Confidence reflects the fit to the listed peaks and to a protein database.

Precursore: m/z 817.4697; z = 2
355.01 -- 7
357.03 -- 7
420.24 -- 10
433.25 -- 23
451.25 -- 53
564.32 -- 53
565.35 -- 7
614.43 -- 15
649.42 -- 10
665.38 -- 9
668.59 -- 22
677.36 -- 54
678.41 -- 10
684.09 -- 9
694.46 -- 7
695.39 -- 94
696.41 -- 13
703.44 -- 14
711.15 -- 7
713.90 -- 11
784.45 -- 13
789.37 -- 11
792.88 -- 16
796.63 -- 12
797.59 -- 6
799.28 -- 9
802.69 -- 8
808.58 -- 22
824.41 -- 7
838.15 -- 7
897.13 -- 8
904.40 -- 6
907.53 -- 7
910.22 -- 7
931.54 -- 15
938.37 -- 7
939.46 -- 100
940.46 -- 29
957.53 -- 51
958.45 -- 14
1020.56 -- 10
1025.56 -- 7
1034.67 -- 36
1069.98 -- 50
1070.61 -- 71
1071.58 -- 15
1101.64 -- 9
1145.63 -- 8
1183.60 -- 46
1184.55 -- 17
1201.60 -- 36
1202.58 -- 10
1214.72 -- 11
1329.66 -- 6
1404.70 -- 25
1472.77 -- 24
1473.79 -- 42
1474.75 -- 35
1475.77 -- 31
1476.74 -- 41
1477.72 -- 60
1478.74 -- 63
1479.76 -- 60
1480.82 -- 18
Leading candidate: (+304.21)-QMIFDMLK(+304.21)
Conf.: 0.99
Modified residues: a TMTpro tag on the N-terminus and a TMTpro tag on K8
Elemental formula: C62[13C]14H126N12[15N]4O18S2
Calculated monoisotopic mass: 1632.9229 Da
Protein match: Cyclic nucleotide-gated channel beta-1 (CNGB1, Q14028)
Protein's organism: Homo sapiens
Precursor neutral mass: 1632.925 Da
Order not shown by the fragments: M6-L7
Interpreted peaks: b5 (939.46) | y3 (695.39) | y6 (1070.61) | b3 (677.36) | b2 or y2 (564.32) | y1 (451.25) | y5 (957.53) | b7 (1183.60) | y7 (1201.60) | b1 (433.25) | parent-H2O^2 (808.58) | b7 M+1 (1184.55) | y6 M+1 (1071.58) | y5 M+1 (958.45) | y3 M+1 (696.41) | a3 (649.42) | y7 M+1 (1202.58) | b4 (824.41)

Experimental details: Species sampled: Homo sapiens. Conditions of this sample: material: retina (macular punch inferior to fovea); mixed in multiplex: post-mortem interval 12 h and 18 h, 7 donors; fraction: high pH fraction 35% acetonitrile. Enzyme used for proteolysis: trypsin. The fragmentation method was CID, and the measurements were made on Orbitrap Eclipse. Fragments were measured at unit resolution, so match them within 0.5 m/z.